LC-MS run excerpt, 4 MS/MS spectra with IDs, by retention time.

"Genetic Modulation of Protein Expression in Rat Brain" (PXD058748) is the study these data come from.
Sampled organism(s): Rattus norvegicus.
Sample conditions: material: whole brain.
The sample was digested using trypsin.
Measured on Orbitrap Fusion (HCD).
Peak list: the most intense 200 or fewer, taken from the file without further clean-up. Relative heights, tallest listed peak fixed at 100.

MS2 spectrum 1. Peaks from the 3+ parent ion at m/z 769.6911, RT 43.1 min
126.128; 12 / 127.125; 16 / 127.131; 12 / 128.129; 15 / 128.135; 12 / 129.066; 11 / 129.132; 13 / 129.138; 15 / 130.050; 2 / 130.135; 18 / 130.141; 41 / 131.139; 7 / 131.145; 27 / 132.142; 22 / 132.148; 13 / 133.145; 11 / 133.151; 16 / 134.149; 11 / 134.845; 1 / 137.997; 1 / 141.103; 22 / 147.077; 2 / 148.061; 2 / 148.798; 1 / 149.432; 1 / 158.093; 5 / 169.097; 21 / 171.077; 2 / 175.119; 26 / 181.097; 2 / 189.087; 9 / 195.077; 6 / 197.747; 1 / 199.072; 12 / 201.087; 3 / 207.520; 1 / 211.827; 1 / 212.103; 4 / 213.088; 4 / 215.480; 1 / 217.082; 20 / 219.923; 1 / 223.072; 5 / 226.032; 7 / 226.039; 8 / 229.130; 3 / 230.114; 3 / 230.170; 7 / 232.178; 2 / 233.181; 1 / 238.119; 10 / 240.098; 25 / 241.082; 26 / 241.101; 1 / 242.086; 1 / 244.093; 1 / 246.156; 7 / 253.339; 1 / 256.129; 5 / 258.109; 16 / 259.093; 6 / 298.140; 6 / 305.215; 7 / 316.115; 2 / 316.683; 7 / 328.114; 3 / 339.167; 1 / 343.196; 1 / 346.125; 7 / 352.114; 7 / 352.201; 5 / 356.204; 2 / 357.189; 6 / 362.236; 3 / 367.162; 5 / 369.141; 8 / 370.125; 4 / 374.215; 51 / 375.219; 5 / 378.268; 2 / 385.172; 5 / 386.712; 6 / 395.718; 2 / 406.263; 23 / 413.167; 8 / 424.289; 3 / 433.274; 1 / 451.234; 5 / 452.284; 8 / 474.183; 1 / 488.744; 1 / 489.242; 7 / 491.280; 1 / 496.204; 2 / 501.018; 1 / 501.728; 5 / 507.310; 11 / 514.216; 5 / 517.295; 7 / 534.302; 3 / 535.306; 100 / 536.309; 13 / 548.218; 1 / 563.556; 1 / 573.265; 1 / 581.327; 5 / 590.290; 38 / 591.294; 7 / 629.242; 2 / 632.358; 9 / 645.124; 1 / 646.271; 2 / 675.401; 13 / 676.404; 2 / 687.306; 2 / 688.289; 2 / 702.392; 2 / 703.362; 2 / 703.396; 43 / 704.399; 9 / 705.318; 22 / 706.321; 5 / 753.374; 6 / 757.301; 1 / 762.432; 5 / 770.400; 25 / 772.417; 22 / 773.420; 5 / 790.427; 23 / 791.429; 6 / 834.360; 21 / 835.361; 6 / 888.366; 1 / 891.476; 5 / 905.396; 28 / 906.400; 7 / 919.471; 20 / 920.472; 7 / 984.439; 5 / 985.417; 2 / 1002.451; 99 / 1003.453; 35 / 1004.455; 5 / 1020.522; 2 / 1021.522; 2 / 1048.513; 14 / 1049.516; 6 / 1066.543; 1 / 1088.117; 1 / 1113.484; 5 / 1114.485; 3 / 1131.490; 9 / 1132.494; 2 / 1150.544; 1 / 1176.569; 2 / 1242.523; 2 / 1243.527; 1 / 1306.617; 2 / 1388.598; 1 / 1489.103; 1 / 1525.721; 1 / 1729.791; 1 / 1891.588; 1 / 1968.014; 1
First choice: (+304.21)-TEPASEEQEPAEDTDQAR - confident, 99%
Modifications: a TMTpro tag on the N-terminus
Calculated mass: 2306.0471 Da
Precursor mass error: +1.9 ppm
Taxon: Rattus norvegicus
Assignments: tag reporter (126.128), tag reporter (127.125), tag reporter (127.131), tag reporter (128.129), tag reporter (128.135), tag reporter (129.132), tag reporter (129.138), tag reporter (130.135), tag reporter (130.141), tag reporter (131.139), tag reporter (131.145), tag reporter (132.142), tag reporter (132.148), tag reporter (133.145), tag reporter (133.151), tag reporter (134.149), int. PA-CO (141.103), y1-NH3 (158.093), int. PA (169.097), y1 (175.119), int. SE-CO (189.087), int. SE-H2O (199.072), int. AE (201.087), int. SE (217.082), y2-NH3 (229.130), int. EQ-CO (230.114), int. PAS-H2O (238.119), int. EQ-H2O (240.098), int. EE-H2O (241.082), int. EQ-H2O 13C (241.101), int. EE-H2O 13C (242.086), int. DQ (244.093), y2 (246.156), int. PAS (256.129), int. EQ (258.109), int. EE (259.093), int. EPA (298.140), cleaved tag (305.215), int. AED (316.115), int. SEE-H2O (328.114), int. SEE (346.125), y3-H2O (356.204), y3-NH3 (357.189), y3 (374.215), y3 13C (375.219), a1 (378.268), int. EPAS (385.172), b1 (406.263), int. PAED (413.167), int. SEEQ (474.183), y4 (489.242), y9²⁺ (501.728), a2 (507.310), int. PASEE (514.216), b2-H2O (517.295), b2 (535.306), b2 13C (536.309), y5-NH3 (573.265), y5 (590.290), y5 13C (591.294), int. PAEDTD (629.242), b3 (632.358), a4 (675.401), a4 13C (676.404), y6-H2O (687.306), y6-NH3 (688.289), b4 (703.396), b4 13C (704.399), y6 (705.318), y6 13C (706.321), a5 (762.432), b5-H2O (772.417), b5-H2O 13C (773.420), b5 (790.427), b5 13C (791.429), y7 (834.360), y7 13C (835.361), y8-NH3 (888.366), a6 (891.476), y8 (905.396), y8 13C (906.400), b6 (919.471), b6 13C (920.472), y9-H2O (984.439), y9-NH3 (985.417), y9 (1002.451), y9 13C (1003.453), y9 13C2 (1004.455), a7 (1020.522), a7 13C (1021.522), b7 (1048.513), b7 13C (1049.516), y10-H2O (1113.484), y10-H2O 13C (1114.485), y10 (1131.490), y10 13C (1132.494), b8 (1176.569), y11-NH3 (1242.523), y11-NH3 13C (1243.527), y12 (1388.598)

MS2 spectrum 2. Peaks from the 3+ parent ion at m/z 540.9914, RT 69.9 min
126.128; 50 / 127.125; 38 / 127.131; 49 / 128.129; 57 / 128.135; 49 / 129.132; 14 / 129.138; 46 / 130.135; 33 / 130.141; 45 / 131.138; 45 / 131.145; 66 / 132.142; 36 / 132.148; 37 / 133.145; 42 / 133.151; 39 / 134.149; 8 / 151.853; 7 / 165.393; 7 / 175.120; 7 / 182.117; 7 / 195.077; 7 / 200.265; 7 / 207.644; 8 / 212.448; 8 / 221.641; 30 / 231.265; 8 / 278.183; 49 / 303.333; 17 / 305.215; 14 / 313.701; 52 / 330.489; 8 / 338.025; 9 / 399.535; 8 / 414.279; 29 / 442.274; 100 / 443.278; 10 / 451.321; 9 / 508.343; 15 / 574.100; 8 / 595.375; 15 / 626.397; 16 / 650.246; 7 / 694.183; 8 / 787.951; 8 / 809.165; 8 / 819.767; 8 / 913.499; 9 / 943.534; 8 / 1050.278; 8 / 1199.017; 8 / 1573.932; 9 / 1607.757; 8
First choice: (+304.21)-HLALSEASGK(+304.21) - probable, 95%
Modifications: a TMTpro tag on the N-terminus and a TMTpro tag on K10
Calculated mass: 1619.9492 Da
Precursor mass error: +2.0 ppm
Taxon: Rattus norvegicus
Assignments: tag reporter (126.128), tag reporter (127.125), tag reporter (127.131), tag reporter (128.129), tag reporter (128.135), tag reporter (129.132), tag reporter (129.138), tag reporter (130.135), tag reporter (130.141), tag reporter (131.138), tag reporter (131.145), tag reporter (132.142), tag reporter (132.148), tag reporter (133.145), tag reporter (133.151), tag reporter (134.149), b1²⁺ (221.641), b2²⁺ (278.183), cleaved tag (305.215), b3²⁺ (313.701), a1 (414.279), b1 (442.274), b1 13C (443.278), y1 (451.321), y2 (508.343), y3 (595.375), b3 (626.397)

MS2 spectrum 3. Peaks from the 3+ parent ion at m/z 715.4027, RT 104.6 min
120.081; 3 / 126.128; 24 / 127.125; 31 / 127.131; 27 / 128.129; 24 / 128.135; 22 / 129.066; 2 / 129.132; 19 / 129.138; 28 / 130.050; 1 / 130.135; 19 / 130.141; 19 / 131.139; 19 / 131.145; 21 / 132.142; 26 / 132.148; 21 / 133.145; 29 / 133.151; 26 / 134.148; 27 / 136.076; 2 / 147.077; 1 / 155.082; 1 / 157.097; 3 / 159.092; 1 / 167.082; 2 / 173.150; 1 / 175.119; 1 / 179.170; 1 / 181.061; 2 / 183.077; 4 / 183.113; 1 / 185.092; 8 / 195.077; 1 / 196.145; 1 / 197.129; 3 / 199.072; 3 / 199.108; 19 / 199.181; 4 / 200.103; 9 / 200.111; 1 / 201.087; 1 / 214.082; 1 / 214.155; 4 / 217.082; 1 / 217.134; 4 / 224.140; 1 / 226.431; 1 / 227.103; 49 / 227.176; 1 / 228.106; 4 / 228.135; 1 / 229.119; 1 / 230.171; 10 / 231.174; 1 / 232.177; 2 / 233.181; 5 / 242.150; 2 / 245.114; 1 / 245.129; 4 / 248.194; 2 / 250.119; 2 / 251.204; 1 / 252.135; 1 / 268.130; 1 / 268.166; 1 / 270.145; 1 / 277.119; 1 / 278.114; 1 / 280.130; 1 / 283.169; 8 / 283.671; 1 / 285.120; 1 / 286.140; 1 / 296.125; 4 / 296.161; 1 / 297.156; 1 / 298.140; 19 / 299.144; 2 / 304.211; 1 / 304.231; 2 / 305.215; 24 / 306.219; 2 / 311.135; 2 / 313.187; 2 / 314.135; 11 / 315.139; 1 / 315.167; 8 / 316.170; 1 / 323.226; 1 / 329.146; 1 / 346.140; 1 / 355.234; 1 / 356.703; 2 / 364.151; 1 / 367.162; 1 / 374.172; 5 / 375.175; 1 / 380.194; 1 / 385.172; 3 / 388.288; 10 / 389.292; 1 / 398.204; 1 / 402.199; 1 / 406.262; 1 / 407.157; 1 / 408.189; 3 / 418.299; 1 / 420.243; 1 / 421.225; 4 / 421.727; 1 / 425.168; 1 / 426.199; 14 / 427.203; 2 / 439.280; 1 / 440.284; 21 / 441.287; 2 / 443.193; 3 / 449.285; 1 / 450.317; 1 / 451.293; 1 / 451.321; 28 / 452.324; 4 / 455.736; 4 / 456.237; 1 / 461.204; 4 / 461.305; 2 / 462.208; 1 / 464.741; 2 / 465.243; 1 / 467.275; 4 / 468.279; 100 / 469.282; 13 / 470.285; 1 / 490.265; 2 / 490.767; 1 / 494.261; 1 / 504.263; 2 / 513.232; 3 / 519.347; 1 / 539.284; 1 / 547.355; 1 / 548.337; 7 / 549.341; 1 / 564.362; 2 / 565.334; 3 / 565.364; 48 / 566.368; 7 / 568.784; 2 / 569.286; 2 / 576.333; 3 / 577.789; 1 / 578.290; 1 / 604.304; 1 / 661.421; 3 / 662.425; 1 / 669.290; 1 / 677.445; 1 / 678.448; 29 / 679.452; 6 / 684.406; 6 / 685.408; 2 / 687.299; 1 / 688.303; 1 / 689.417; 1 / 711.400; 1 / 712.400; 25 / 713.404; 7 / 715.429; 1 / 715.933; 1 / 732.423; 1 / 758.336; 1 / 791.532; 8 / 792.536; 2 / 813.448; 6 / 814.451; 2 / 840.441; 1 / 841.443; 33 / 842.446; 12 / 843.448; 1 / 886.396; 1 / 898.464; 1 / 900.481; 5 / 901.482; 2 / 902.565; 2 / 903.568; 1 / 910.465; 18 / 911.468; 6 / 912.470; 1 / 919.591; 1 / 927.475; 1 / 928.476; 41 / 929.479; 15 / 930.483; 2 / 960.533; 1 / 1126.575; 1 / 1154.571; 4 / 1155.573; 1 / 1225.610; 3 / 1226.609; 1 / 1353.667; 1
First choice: (+304.21)-YPFESPEAQLLNK(+304.21) - confident, 99%
Modifications: a TMTpro tag on the N-terminus and a TMTpro tag on K13
Calculated mass: 2143.1811 Da
Precursor mass error: +2.4 ppm
Taxon: Rattus norvegicus
Assignments: imm(F) (120.081), tag reporter (126.128), tag reporter (127.125), tag reporter (127.131), tag reporter (128.129), tag reporter (128.135), tag reporter (129.132), tag reporter (129.138), tag reporter (130.135), tag reporter (130.141), tag reporter (131.139), tag reporter (131.145), tag reporter (132.142), tag reporter (132.148), tag reporter (133.145), tag reporter (133.151), tag reporter (134.148), imm(Y) (136.076), int. SP-CO (157.097), int. SP-H2O (167.082), int. EA-H2O (183.077), int. SP (185.092), int. ES-H2O (199.072), int. PE-CO (199.108), int. LL-CO (199.181), int. AQ (200.103), int. PE-CO 13C (200.111), int. EA (201.087), int. QL-CO (214.155), int. ES (217.082), int. PF-CO (217.134), int. PE (227.103), int. LL (227.176), int. PE 13C (228.106), int. LN (228.135), int. QL (242.150), int. PF (245.129), int. FE (277.119), int. PEA-H2O (280.130), int. ESP-H2O (296.125), int. PEA (298.140), int. PEA 13C (299.144), cleaved tag (305.215), cleaved tag 13C (306.219), int. EAQ-H2O (311.135), int. AQL (313.187), int. ESP (314.135), int. ESP 13C (315.139), int. EAQ (329.146), int. FES-H2O (346.140), int. QLL (355.234), int. FES (364.151), int. PFE (374.172), int. PFE 13C (375.175), int. SPEA (385.172), int. PEAQ (426.199), int. PEAQ 13C (427.203), a1 (440.284), a1 13C (441.287), y1 (451.321), y1 13C (452.324), int. PFES (461.204), int. PFES 13C (462.208), b1 (468.279), b1 13C (469.282), b1 13C2 (470.285), int. PEAQL (539.284), y2-H2O (547.355), y2-NH3 (548.337), y2-NH3 13C (549.341), b2 (565.334), y2 (565.364), y2 13C (566.368), y3-NH3 (661.421), y3-NH3 13C (662.425), y3 (678.448), y3 13C (679.452), a3 (684.406), a3 13C (685.408), int. PFESPE (687.299), int. PFESPE 13C (688.303), b3 (712.400), b3 13C (713.404), y4 (791.532), y4 13C (792.536), a4 (813.448), a4 13C (814.451), b4 (841.443), b4 13C (842.446), b4 13C2 (843.448), a5 (900.481), a5 13C (901.482), y5-NH3 (902.565), y5-NH3 13C (903.568), b5-H2O (910.465), b5-H2O 13C (911.468), b5-H2O 13C2 (912.470), y5 (919.591), b5 (928.476), b5 13C (929.479), b5 13C2 (930.483), a7 (1126.575), b7 (1154.571), b7 13C (1155.573), b8 (1225.610), b8 13C (1226.609), b9 (1353.667)

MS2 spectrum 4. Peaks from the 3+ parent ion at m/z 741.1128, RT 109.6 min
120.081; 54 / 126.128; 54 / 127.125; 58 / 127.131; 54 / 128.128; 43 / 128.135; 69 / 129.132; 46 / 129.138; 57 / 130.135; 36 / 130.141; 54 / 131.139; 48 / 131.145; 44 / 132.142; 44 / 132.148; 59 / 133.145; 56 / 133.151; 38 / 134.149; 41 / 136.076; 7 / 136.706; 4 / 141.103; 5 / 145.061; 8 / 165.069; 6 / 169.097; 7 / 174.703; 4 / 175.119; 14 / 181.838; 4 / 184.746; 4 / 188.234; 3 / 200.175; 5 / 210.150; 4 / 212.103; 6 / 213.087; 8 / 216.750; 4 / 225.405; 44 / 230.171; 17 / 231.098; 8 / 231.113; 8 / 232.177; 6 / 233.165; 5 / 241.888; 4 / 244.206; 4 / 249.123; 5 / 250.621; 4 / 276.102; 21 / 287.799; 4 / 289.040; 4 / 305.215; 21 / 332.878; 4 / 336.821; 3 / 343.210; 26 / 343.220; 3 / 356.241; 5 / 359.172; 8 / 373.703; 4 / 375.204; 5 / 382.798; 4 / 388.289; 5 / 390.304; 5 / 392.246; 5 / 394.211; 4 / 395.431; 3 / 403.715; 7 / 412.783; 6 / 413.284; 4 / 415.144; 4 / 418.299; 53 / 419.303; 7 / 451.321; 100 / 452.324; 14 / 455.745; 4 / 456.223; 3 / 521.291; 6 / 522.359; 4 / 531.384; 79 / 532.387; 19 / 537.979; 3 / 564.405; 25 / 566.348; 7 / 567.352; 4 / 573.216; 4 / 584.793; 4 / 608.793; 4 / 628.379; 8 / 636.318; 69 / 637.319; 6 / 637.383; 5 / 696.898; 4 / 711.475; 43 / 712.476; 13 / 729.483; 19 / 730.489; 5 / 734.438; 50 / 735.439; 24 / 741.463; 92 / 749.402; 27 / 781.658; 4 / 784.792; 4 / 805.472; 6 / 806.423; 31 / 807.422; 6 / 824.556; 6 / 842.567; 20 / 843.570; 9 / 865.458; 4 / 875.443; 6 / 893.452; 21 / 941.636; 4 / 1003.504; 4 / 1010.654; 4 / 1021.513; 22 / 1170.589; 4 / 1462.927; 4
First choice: (+304.21)-LIPTLVSIM(+15.99)QAPADK(+304.21) - confident, 99%
Modifications: a TMTpro tag on the N-terminus, oxidation on M9 and a TMTpro tag on K15
Calculated mass: 2220.3049 Da
Precursor mass error: +5.3 ppm
Taxon: Rattus norvegicus
Assignments: tag reporter (126.128), tag reporter (127.125), tag reporter (127.131), tag reporter (128.128), tag reporter (128.135), tag reporter (129.132), tag reporter (129.138), tag reporter (130.135), tag reporter (130.141), tag reporter (131.139), tag reporter (131.145), tag reporter (132.142), tag reporter (132.148), tag reporter (133.145), tag reporter (133.151), tag reporter (134.149), cleaved tag (305.215), a1 (390.304), b1 (418.299), b1 13C (419.303), y1 (451.321), y1 13C (452.324), b2 (531.384), b2 13C (532.387), y2 (566.348), y2 13C (567.352), y3 (637.383), b4-H2O (711.475), b4-H2O 13C (712.476), b4 (729.483), b4 13C (730.489), y4 (734.438), y4 13C (735.439), y5 (805.472), b5-H2O (824.556), b5 (842.567), b5 13C (843.570), b6 (941.636), b7-H2O (1010.654)